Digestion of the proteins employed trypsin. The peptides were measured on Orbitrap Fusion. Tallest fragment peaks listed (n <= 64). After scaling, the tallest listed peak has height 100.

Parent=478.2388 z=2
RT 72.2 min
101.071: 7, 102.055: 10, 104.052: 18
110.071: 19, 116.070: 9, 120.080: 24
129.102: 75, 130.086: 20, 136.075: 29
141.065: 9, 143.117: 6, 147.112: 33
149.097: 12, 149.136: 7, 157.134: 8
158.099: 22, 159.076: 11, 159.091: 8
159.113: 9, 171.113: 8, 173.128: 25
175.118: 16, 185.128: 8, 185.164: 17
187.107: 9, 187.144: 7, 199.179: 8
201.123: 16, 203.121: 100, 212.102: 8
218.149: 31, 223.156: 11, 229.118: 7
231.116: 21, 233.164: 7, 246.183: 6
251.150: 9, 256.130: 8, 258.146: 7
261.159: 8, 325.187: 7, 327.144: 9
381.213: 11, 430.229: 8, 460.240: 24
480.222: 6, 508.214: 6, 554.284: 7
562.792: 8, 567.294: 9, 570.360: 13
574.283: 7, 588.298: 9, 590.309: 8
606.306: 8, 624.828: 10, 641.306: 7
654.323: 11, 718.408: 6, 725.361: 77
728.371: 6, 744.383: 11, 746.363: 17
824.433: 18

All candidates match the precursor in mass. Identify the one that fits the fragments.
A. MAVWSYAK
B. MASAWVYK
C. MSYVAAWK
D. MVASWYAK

Answer: D
Matches among the b and y ions: 5 for A, 2 for B, 2 for C and 8 for D.

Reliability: 99%
What each peak is: 147.112 = y1 | 218.149 = y2 | 381.213 = y3 | 567.294 = y4 | 654.323 = y5 | 725.361 = y6 | 824.433 = y7 | 231.116 = b2 | 129.102 = y1-H2O | 130.086 = y1-NH3 | 201.123 = y2-NH3 | 203.121 = a2 | 141.065 = internal AS-H2O | 143.117 = internal VA-CO | 159.076 = internal AS | 171.113 = internal VA | 258.146 = internal VAS | 104.052 = immonium M | 136.075 = immonium Y | 159.091 = immonium W